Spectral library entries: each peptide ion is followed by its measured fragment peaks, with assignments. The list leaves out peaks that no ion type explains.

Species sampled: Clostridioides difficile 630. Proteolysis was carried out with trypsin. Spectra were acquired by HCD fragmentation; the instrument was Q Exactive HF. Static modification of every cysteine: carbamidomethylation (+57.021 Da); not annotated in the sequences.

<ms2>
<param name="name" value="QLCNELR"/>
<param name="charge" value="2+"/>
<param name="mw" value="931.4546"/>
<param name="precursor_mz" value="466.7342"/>
<x>133.043 158.093 175.119 214.155 224.140 225.124 288.203 404.124 417.247 457.729 514.261 531.289 627.255 674.293 691.319 804.406</x>
<RelativeIntensity>418 102 504 208 168 95 459 90 144 507 117 415 123 161 999 128</RelativeIntensity>
<ion>"immonium C(cam)" "y1-NH3" "y1" "a2" "b2-H2O" "b2-NH3" "y2" "int. CNE" "y3" "precursor-H2O²⁺" "y4-NH3" "y4" "b5-H2O" "y5-NH3" "y5" "y6"</ion>
</ms2>
Conf.: 0.99

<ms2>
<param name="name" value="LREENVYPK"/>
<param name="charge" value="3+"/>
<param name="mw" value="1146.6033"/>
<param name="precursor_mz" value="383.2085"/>
<x>129.103 130.087 136.076 147.113 226.155 244.166 253.166 270.193 399.234 407.229 500.285 528.279 625.296 642.322 724.360</x>
<RelativeIntensity>409 223 999 380 170 795 149 96 75 265 92 250 144 516 81</RelativeIntensity>
<ion>"y1-H2O" "y1-NH3" "immonium Y" "y1" "y2-H2O" "y2" "b2-NH3" "b2" "b3" "y3" "a4" "b4" "b5-NH3" "b5" "b6-NH3"</ion>
</ms2>
Conf.: 0.99

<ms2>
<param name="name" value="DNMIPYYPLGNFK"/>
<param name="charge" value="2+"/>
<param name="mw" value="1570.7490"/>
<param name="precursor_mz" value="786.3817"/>
<x>104.053 120.081 129.102 130.087 136.076 147.113 183.149 202.082 211.144 212.068 213.051 230.077 233.128 261.123 333.122 361.118 382.210 424.189 465.248 658.362 675.383 838.445 1098.561</x>
<RelativeIntensity>57 76 62 20 137 38 49 60 45 69 48 999 73 92 76 316 22 20 67 35 380 108 290</RelativeIntensity>
<ion>"immonium M" "immonium F" "y1-H2O" "y1-NH3" "immonium Y" "y1" "int. IP-CO" "a2" "int. IP" "b2-H2O" "b2-NH3" "b2" "int. PY-CO" "int. PY" "a3" "b3" "int. PLGN" "int. PYY" "y4" "y6-NH3" "y6" "y7" "y9"</ion>
</ms2>
Conf.: 0.99

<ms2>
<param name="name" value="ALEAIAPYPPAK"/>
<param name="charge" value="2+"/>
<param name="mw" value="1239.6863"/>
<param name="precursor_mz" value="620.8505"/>
<x>129.102 130.087 136.076 147.113 157.134 173.093 185.128 201.087 233.128 256.165 261.124 296.161 314.171 385.209 394.248 412.255 672.375 743.409 856.493 927.532 1056.572</x>
<RelativeIntensity>322 159 983 220 560 132 421 129 84 43 93 51 306 234 85 999 370 397 125 154 126</RelativeIntensity>
<ion>"y1-H2O" "y1-NH3" "immonium Y" "y1" "a2" "int. EA-CO" "b2" "int. EA" "int. PY-CO" "int. AIA" "int. PY" "b3-H2O" "b3" "b4" "y4-H2O" "y4" "y6" "y7" "y8" "y9" "y10"</ion>
</ms2>
Conf.: 0.99

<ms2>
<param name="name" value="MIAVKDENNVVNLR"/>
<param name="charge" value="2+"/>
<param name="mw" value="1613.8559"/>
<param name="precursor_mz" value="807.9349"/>
<x>175.120 217.137 245.132 316.169 402.245 501.318 600.822 650.355 685.877 714.425 828.471 957.515 1072.539 1200.635 1299.709 1370.739</x>
<RelativeIntensity>157 772 564 940 164 159 407 124 204 136 229 350 999 855 196 258</RelativeIntensity>
<ion>"y1" "a2" "b2" "b3" "y3" "y4" "y10²⁺" "y11²⁺" "y12²⁺" "y6" "y7" "y8" "y9" "y10" "y11" "y12"</ion>
</ms2>
Conf.: 0.99

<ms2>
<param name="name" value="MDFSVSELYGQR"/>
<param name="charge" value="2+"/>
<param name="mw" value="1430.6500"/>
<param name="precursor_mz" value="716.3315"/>
<x>104.053 120.081 136.076 175.119 219.079 235.108 247.075 263.102 360.200 394.144 463.163 523.260 765.388 834.416 852.421 951.491 1038.523 1185.594 1300.620</x>
<RelativeIntensity>108 414 48 92 96 148 376 44 147 94 124 194 195 44 999 325 387 129 79</RelativeIntensity>
<ion>"immonium M" "immonium F" "immonium Y" "y1" "a2" "int. FS" "b2" "int. DF" "y3" "b3" "b4-H2O" "y4" "y6" "y7-H2O" "y7" "y8" "y9" "y10" "y11"</ion>
</ms2>
Conf.: 0.99